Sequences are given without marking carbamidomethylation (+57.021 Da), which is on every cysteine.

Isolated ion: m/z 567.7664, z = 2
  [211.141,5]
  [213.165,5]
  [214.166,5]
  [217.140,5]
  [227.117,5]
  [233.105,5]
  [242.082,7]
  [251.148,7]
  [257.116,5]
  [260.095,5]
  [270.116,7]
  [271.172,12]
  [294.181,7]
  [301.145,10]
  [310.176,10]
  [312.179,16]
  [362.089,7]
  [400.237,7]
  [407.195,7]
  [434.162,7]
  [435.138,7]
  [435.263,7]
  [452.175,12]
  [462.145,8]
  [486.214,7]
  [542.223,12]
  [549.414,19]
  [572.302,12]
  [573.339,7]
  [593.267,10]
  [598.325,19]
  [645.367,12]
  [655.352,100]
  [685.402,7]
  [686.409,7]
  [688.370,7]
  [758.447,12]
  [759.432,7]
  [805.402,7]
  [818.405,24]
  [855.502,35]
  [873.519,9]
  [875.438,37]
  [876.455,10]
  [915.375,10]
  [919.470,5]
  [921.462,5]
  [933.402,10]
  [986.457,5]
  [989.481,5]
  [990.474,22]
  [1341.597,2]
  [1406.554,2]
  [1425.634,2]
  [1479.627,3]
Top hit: GSDGYGYFLR (prob. 99%)
Modifications: none
Molecular formula: C52H71N13O16
Error: +3.6 ppm
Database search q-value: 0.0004
Precursor neutral mass: 1133.518 Da
Marked peaks: [(435.263, "y3"), (598.325, "y4"), (655.352, "y5"), (818.405, "y6"), (875.438, "y7"), (990.474, "y8"), (271.172, "y2-NH3"), (242.082, "b3-H2O")]

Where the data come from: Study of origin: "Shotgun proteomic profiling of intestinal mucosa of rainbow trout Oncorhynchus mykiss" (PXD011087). The sample is from Oncorhynchus mykiss. The sample: material: posterior intestinal mucosa; treatment: Yersinia ruckeri biotype 1 (CSF007-82) bath exposure; time: 3 days post exposure; extract: FASP tryptic digest. Protease for the digest: trypsin. Tandem mass spectra were obtained on TripleTOF 5600.